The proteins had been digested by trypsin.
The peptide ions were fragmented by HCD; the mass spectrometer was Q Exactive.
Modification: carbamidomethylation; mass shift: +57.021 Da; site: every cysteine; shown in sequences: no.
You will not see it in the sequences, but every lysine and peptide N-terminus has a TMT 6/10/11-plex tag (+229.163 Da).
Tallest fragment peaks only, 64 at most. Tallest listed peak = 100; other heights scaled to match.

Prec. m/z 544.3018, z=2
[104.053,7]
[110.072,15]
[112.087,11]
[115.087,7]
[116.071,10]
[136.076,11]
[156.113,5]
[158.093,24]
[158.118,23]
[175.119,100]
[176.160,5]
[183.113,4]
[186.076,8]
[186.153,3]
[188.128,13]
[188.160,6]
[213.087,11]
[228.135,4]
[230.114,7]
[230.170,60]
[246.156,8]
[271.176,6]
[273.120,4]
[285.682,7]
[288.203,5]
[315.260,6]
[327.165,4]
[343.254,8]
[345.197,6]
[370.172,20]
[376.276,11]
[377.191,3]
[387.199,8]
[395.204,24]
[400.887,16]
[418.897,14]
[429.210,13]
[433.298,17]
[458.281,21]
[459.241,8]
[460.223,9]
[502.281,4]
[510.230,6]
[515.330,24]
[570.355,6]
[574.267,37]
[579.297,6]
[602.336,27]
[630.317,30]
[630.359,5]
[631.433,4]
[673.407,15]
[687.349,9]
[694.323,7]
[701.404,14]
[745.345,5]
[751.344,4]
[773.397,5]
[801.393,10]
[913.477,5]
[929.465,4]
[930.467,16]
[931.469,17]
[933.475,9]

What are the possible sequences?
LDSGVPDR, 0.95

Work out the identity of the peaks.
- y1, 175.119
- y3, 387.199
- y6, 630.317
- y7, 745.345
- b1, 343.254
- b2, 458.281
- b4, 602.336
- b5, 701.404
- b7, 913.477
- y1-NH3, 158.093
- y2-NH3, 273.120
- y3-NH3, 370.172
- a1, 315.260
- a5, 673.407
- Imm-R-NH3, 112.087
- whole tag, 230.170
Likely interfering peptide: FSDDGYR [z=2] - y3 395.204, y4 510.230, b3 579.297, b4 694.323, b5 751.344